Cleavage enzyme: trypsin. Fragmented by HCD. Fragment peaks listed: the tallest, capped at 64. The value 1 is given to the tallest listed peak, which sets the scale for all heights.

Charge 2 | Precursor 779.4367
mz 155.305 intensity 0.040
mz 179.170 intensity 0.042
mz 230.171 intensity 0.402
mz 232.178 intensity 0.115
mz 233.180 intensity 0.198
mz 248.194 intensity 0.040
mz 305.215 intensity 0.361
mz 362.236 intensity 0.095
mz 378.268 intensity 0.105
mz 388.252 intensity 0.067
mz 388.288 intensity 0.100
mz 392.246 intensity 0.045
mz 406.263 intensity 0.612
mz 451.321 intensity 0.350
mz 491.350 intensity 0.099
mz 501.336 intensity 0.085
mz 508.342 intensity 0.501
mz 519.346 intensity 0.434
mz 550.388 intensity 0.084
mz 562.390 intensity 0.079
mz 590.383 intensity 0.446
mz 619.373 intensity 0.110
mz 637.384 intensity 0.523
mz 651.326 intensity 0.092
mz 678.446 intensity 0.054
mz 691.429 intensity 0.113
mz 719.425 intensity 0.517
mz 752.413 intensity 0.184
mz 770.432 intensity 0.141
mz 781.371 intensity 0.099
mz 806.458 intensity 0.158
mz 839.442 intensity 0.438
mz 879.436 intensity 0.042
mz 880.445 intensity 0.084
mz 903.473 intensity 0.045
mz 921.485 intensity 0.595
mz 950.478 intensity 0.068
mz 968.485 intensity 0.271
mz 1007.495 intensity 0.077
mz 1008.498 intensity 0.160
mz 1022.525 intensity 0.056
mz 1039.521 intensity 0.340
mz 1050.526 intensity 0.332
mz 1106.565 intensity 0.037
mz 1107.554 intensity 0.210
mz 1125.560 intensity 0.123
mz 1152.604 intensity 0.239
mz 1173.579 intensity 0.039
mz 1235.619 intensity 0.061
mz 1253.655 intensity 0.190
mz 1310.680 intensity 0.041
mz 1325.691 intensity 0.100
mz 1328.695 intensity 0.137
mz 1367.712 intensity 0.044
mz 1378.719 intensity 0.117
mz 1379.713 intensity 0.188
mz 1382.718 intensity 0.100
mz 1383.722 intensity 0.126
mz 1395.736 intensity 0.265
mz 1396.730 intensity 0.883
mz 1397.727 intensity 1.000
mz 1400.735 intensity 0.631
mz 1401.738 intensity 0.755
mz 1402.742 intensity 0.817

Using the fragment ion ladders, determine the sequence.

At charge 2+, a precursor m/z of 779.4367 gives a neutral mass of 1556.859 Da.

We read the y series from the C-terminus, starting from water plus a proton (19.018):
y1 451.321: +432.303 = K(+304.21)
y2 508.342: +57.021 = G
y3 637.384: +129.042 = E
y4 752.413: +115.029 = D
y5 839.442: +87.029 = S
y6 968.485: +129.043 = E
y7 1039.521: +71.036 = A
y8 1152.604: +113.083 = L/I
Interval from the last y ion to the full peptide (MH+): 405.26 = T with the terminal +304.21

b series from the N-terminal end, starting value H+ (1.007):
b1 406.263: +405.256 = T with the terminal +304.21
b2 519.346: +113.083 = L/I
b3 590.383: +71.037 = A
b4 719.425: +129.042 = E
b5 806.458: +87.033 = S
b6 921.485: +115.027 = D
b7 1050.526: +129.041 = E
b8 1107.554: +57.028 = G
What remains between the final b ion and the whole peptide (MH+, less water)? 432.30 = K(+304.21)

Match = [+304.2071]-TLAESDEGK[+304.2071], mass (calc.) = 1556.854 Da. The steps do not tell L from I, so the letters chosen there are not shown by the ladders.

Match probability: 99%
Annotation: 451.321 -> y1, 508.342 -> y2, 637.384 -> y3, 752.413 -> y4, 839.442 -> y5, 968.485 -> y6, 1039.521 -> y7, 1152.604 -> y8, 406.263 -> b1, 519.346 -> b2, 590.383 -> b3, 719.425 -> b4, 806.458 -> b5, 921.485 -> b6, 1050.526 -> b7, 1107.554 -> b8, 619.373 -> y3-H2O, 950.478 -> y6-H2O, 501.336 -> b2-H2O, 903.473 -> b6-H2O, 378.268 -> a1, 491.350 -> a2, 562.390 -> a3, 691.429 -> a4, 770.432 -> precursor-H2O²⁺, 305.215 -> whole tag